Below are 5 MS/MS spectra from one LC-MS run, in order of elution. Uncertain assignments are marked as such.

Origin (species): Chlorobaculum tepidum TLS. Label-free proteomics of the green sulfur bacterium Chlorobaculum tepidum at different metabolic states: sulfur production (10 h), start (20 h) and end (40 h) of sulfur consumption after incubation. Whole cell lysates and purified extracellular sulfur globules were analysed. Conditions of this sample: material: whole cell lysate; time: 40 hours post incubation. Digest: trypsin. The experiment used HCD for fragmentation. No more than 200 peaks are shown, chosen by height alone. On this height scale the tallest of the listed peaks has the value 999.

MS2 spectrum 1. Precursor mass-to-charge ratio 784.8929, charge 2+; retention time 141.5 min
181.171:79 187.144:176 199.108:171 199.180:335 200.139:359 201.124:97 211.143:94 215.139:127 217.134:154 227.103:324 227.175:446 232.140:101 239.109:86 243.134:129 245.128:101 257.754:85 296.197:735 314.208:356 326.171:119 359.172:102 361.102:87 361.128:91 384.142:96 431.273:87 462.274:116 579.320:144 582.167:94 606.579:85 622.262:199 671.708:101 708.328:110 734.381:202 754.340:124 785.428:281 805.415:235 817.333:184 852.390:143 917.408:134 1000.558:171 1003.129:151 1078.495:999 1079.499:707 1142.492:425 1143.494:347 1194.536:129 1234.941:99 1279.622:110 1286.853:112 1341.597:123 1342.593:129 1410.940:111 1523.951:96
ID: LLSIPEVGGW[Dioxidation]YM[Oxidation]R, doubtful, 35%
Neutral mass: 1567.771 Da
Peak labels:
1078.495 y9-CH4SO
296.197 b3-H2O
1079.499 y9-CH4SO M+1
227.175 b2
1142.492 y9
314.208 b3
1143.494 y9 M+1
199.180 a2
817.333 y6
1342.593 y11
326.171 int. PEV

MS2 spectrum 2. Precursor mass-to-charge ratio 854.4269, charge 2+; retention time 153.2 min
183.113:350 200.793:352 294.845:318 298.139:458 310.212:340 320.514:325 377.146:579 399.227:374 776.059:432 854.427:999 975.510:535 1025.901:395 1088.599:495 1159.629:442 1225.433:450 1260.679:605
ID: FNDATALLDRIDSEK, fairly confident, 90%
PTMs: none | Formula: C73H118N20O27 | Theoretical neutral mass: 1706.8475 Da | Precursor error: -4.8 ppm | Bond coverage: 5 of 14 | Neutral mass: 1706.839 Da | Termini: one end was not made by the enzyme
Peak labels:
854.427 precursor 2+
1260.679 y11
377.146 b3
975.510 y8
1088.599 y9
1159.629 y10

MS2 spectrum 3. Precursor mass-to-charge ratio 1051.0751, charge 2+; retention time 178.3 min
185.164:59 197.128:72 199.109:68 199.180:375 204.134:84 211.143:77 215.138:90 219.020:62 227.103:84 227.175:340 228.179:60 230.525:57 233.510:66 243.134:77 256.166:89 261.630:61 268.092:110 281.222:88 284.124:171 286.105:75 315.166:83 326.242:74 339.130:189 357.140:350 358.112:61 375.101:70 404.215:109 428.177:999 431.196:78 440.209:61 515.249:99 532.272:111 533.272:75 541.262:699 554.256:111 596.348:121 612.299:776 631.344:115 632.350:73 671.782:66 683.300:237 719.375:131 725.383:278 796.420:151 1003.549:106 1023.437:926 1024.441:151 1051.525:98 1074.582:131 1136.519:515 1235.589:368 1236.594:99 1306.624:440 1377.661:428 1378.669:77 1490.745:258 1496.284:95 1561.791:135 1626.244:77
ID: LLVAGTDGWIELLSVQAEGK with an M+2 precursor, leaning, 80%
Neutral mass: 2100.136 Da (M+2 peak)
Peak labels:
199.180 a2
227.175 b2
631.344 y6
532.272 y5
404.215 y4
515.249 y5-NH3
204.134 y2
315.166 y3-H2O
533.272 y5 M+1
326.242 b3
632.350 y6 M+1
228.179 b2 M+1

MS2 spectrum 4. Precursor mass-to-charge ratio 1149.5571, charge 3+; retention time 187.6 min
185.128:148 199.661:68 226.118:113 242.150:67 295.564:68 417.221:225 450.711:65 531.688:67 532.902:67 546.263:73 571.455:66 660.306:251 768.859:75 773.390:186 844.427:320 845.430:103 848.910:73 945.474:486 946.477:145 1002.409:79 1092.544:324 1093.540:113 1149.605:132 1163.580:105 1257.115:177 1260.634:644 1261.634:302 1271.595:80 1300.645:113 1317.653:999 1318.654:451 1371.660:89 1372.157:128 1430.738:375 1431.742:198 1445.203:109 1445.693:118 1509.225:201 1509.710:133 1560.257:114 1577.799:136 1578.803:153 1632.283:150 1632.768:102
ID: AIGSTGAFNDW[Dioxidation]IRDFWFIGPAFTALNEGGQR, leaning, 65% or AIGSTGAFNDWIRDFW[Dioxidation]FIGPAFTALNEGGQR, doubtful, 20%
The doubt is over which residue is modified.
Neutral mass: 3445.649 Da
Peak labels for the leading candidate:
1317.653 y13
1260.634 y12
945.474 y9
1318.654 y13 M+1
1430.738 y14
1092.544 y10
844.427 y8
1261.634 y12 M+1
660.306 y6
417.221 y4
1509.225 y26 2+
1431.742 y14 M+1
773.390 y7
1257.115 y21 2+
1578.803 y15 M+1
185.128 b2
946.477 y9 M+1
1577.799 y15
1372.157 y23 2+ M+1
1445.693 y24 2+ M+1
226.118 int. GPA
1093.540 y10 M+1
1445.203 y24 2+
1163.580 y11
845.430 y8 M+1
1371.660 y23 2+
768.859 b14 2+
546.263 y5
242.150 b3

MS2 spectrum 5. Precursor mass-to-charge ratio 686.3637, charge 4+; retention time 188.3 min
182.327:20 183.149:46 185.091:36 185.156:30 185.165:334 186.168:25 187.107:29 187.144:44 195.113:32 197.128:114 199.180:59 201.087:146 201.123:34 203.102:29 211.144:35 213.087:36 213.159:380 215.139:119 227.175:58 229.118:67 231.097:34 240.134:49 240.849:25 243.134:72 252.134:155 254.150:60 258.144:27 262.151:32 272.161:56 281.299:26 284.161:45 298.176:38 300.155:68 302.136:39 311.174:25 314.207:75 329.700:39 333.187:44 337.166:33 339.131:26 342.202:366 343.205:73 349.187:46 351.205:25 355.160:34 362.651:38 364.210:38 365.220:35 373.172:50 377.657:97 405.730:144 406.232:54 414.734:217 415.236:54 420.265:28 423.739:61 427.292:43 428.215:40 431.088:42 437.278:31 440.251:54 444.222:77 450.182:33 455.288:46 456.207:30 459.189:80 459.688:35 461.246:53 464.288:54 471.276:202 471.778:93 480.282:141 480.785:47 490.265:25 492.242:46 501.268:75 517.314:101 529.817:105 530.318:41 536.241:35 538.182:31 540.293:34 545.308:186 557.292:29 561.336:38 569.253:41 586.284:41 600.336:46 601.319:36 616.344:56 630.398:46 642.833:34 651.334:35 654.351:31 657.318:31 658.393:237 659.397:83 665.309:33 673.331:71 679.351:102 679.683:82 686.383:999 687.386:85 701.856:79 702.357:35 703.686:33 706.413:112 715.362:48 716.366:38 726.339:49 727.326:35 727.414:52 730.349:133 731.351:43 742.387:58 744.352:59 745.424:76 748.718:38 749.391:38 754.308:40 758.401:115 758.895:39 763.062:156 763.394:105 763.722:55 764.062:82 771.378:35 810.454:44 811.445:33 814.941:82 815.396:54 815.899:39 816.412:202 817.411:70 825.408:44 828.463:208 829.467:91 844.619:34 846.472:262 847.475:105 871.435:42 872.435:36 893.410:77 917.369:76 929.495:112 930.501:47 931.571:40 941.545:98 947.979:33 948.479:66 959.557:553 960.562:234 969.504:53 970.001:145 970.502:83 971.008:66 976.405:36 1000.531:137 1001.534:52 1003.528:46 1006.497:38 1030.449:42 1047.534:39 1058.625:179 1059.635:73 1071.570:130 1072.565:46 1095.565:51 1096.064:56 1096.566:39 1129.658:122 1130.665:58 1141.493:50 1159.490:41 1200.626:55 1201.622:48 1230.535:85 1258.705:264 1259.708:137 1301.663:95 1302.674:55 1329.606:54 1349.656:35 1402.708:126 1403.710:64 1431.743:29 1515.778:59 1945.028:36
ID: SALENAASVASILLTTEAAITDVKED[Dehydrated]K, tentative, 60% or SALENAASVASILLTTEAAITDVKE[Dehydrated]DK, doubtful, 30%
The doubt is over which residue is modified.
Neutral mass: 2741.426 Da
Peak labels for the leading candidate:
816.412 y7
1000.531 y9
1071.570 y10
1402.708 y13
758.401 y14 2+
929.495 y8
1301.663 y12
814.941 y15 2+
701.856 y13 2+
501.268 y4
817.411 y7 M+1
1403.710 y13 M+1
254.150 b3-H2O
744.352 b8
272.161 b3
1302.674 y12 M+1
1001.534 y9 M+1
373.172 y3
726.339 b8-H2O
715.362 y6
930.501 y8 M+1
1072.565 y10 M+1
600.336 y5
825.408 b9-H2O
569.253 b6-NH3
586.284 b6
749.391 y14-H2O 2+
716.366 y6 M+1
651.334 y12 2+
727.326 b8-NH3
702.357 y13 2+ M+1
355.160 y3-H2O
657.318 b7